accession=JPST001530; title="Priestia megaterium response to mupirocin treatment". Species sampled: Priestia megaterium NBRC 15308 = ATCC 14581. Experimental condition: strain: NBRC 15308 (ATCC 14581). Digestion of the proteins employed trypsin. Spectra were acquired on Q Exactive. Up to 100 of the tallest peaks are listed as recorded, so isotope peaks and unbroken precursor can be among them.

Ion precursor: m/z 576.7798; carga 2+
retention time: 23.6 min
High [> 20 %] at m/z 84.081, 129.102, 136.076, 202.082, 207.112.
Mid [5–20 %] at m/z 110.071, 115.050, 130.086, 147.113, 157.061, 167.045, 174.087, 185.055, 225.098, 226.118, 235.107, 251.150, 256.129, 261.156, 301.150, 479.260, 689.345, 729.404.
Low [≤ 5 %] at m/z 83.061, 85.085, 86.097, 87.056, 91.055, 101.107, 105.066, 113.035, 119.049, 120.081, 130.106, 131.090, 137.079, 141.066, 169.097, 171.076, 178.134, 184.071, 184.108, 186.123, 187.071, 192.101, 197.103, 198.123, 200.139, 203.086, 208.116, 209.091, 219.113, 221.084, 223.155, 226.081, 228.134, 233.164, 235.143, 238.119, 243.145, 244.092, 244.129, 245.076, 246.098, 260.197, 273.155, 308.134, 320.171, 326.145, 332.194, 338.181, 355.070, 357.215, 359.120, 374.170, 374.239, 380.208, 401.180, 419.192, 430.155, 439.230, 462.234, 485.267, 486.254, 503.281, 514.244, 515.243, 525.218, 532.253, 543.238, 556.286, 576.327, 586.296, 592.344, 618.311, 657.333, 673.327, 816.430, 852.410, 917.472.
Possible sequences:
1. SNVYADENLK | 99%
Modified residues: none
Chemical formula: C49H77N13O19
Error: -0.7 ppm
Matched intensity: 59%
Bonds covered: 8 of 9
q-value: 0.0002
From protein: Ribose-phosphate pyrophosphokinase (prs, A0A0B6AMN9)
Species: Priestia megaterium
Order not shown by the fragments: S1-N2
Explained peaks:
* 84.081 = imm(K-NH3)
* 85.085 = imm(K-NH3) M+1
* 86.097 = imm(L/I)
* 87.056 = imm(N)
* 101.107 = imm(K)
* 129.102 = y1-H2O
* 130.086 = y1-NH3
* 130.106 = y1-H2O M+1
* 131.090 = y1-NH3 M+1
* 136.076 = imm(Y)
* 137.079 = imm(Y) M+1
* 147.113 = y1
* 174.087 = a2
* 184.071 = b2-H2O
* 185.055 = b2-NH3
* 187.071 = int(AD)
* 200.139 = int(NL-CO)
* 202.082 = b2
* 203.086 = b2 M+1
* 226.081 = int(EN-H2O)
* 228.134 = int(NL)
* 244.092 = int(EN)
* 245.076 = int(DE)
* 260.197 = y2
* 273.155 = a3
* 301.150 = b3
* 357.215 = y3-NH3
* 359.120 = int(DEN)
* 374.239 = y3
* 430.155 = int(ADEN)
* 485.267 = y4-H2O
* 486.254 = y4-NH3
* 503.281 = y4
* 618.311 = y5
* 689.345 = y6
* 852.410 = y7
Likely interfering peptide: AYTSHLFANK/2 at m/z 576.30, with b2 235.107, y2 261.156, y3 332.194, y4 479.260, y5 592.344, b6 673.327, y6 729.404, y7 816.430